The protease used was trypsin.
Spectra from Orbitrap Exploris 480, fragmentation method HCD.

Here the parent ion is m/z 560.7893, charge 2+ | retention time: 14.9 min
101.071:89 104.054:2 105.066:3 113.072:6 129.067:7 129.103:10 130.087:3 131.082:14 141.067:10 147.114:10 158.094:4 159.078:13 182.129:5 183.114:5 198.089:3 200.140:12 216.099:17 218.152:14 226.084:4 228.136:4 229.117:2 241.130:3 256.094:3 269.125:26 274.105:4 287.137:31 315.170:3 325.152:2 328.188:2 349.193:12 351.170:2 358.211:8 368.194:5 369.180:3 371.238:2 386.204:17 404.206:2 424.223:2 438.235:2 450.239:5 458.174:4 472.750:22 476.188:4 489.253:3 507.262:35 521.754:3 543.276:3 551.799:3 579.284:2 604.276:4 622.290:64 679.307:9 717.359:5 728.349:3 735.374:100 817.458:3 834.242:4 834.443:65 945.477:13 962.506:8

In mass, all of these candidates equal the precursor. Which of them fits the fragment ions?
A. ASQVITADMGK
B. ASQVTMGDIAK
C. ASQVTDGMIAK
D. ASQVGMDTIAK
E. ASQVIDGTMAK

Pick E, ASQVIDGTMAK.

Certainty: 99%
Peaks accounted for: 101.071 (immonium Q) | 104.054 (immonium M) | 129.103 (y1-H2O+) | 130.087 (y1-NH3+) | 131.082 (a2+) | 141.067 (b2-H2O+) | 147.114 (y1+) | 159.078 (b2+) | 198.089 (int SQ-H2O) | 200.140 (y2-H2O+) | 216.099 (int SQ) | 218.152 (y2+) | 228.136 (int QV) | 256.094 (int DGT-H2O) | 269.125 (b3-H2O+) | 274.105 (int DGT) | 287.137 (b3+) | 315.170 (int SQV) | 328.188 (int VID) | 349.193 (y3+) | 358.211 (a4+) | 368.194 (y7++) | 369.180 (b4-NH3+) | 386.204 (b4+) | 450.239 (y4+) | 472.750 (y9-H2O++) | 489.253 (y5-H2O+) | 507.262 (y5+) | 604.276 (y6-H2O+) | 622.290 (y6+) | 717.359 (y7-H2O+) | 735.374 (y7+) | 834.443 (y8+) | 945.477 (y9-NH3+) | 962.506 (y9+)